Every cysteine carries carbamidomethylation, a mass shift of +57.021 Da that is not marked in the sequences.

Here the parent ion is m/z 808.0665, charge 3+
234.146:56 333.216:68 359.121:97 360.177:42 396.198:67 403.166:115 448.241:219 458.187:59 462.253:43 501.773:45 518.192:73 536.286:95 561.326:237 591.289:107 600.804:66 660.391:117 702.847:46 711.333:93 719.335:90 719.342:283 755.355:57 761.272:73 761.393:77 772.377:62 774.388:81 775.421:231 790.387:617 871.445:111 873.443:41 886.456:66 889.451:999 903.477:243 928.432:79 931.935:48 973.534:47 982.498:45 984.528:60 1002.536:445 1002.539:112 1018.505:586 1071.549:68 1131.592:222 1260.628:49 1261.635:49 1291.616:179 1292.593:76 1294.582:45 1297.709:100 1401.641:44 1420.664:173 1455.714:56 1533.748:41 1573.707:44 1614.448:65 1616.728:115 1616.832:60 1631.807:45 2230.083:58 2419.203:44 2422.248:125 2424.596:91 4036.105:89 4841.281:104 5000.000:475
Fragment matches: y2 +SK 234.146 | y3 +V 333.216 | y4 +D 448.241 | y5 +I 561.326 | y6 +V 660.391 | y7 +D 775.421 | y8 +Q 903.477 | y9 +D 1018.505 | y10 +I 1131.592 | y11 +E 1260.628 | y12 +C 1420.664 | y13 +L 1533.748 | b4 462.253 | b5 +E 591.289 | b6 +Q 719.342 | b6 2+ 360.177 | b7 +A 790.387 | b8 +V 889.451 | b9 +L 1002.536 | b9 2+ 501.773 | b11 +CE 1291.616 | b12 2+ +I 702.847 | y8-NH3 886.456 | b7-H2O 772.377 | b8-H2O 871.445 | b9-H2O 984.528 | DQD internal 359.121 | LCE internal 403.166 | DQDV internal 458.187 | CEID internal 518.192 | y11 isotope 1261.635
Leading candidate: HPQVEQAVLCEIDQDVIDVSK (99%)
Formula: C103H168N28O37S; Calculated mass: 2421.1846 Da; Error: -2.9 ppm; Intensity explained: 67%; Bonds covered: 16 of 20; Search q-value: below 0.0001; Order taken from the database: H1-V4, S20-K21

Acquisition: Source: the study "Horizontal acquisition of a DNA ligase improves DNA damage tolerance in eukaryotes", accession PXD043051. This one is from Adineta vaga. Experimental condition: material: whole animal soluble protein extract. Peptides were produced with trypsin as the protease. MS instrument: timsTOF Pro.